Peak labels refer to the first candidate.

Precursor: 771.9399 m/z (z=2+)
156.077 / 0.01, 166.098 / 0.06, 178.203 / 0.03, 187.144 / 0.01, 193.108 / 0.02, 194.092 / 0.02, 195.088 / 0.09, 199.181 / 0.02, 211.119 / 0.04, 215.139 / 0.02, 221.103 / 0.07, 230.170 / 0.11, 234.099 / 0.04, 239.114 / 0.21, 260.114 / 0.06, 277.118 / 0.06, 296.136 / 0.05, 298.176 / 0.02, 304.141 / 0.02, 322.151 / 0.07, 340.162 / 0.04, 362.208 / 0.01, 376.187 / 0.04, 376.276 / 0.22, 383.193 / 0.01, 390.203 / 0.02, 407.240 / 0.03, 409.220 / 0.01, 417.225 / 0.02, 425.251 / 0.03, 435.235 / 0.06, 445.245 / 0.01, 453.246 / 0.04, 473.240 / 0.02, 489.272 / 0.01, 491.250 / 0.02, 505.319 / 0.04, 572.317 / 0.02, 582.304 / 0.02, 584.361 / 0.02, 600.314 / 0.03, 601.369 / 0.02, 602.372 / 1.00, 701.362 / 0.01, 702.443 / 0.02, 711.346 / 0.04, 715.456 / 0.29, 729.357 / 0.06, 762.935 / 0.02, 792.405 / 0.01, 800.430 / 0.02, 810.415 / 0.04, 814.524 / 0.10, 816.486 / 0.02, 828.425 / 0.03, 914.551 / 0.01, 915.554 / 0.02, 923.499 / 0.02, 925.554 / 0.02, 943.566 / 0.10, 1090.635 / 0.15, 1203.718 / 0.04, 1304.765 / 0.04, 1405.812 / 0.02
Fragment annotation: 376.28 is y1; 505.32 is y2; 602.37 is y3; 715.46 is y4; 814.52 is y5; 943.57 is y6; 1090.64 is y7; 1203.72 is y8; 1304.77 is y9; 1405.81 is y10; 239.11 is b2; 340.16 is b3; 453.25 is b4; 600.31 is b5; 729.36 is b6; 828.43 is b7; 584.36 is y3-H2O; 925.55 is y6-H2O; 221.10 is b2-H2O; 322.15 is b3-H2O; 435.24 is b4-H2O; 582.30 is b5-H2O; 711.35 is b6-H2O; 810.42 is b7-H2O; 923.50 is b8-H2O; 211.12 is a2; 425.25 is a4; 572.32 is a5; 701.36 is a6; 800.43 is a7; 762.94 is precursor-H2O²⁺; 187.14 is internal TI-CO; 215.14 is internal TI; 277.12 is internal FE; 362.21 is internal TIF; 376.19 is internal FEV; 390.20 is internal IFE; 489.27 is internal IFEV; 491.25 is internal TIFE; 230.17 is tag ion
Match: HTTIFEVLPEK[TMT6plex] (99%)
Mods: a TMT 6/10/11-plex tag on K11; Chemical formula: C69[13C]4H116N15[15N]O20; Theoretical neutral mass: 1541.8656 Da; Error: -0.3 ppm; Share of listed intensity explained: 83%; Order taken from the database: none

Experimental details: This one is from Mus musculus. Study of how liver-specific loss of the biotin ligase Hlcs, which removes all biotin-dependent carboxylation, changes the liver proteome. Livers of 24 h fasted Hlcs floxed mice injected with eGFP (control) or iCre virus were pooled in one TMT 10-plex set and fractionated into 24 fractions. The protease used was trypsin. Instrument: Orbitrap Fusion Lumos, HCD.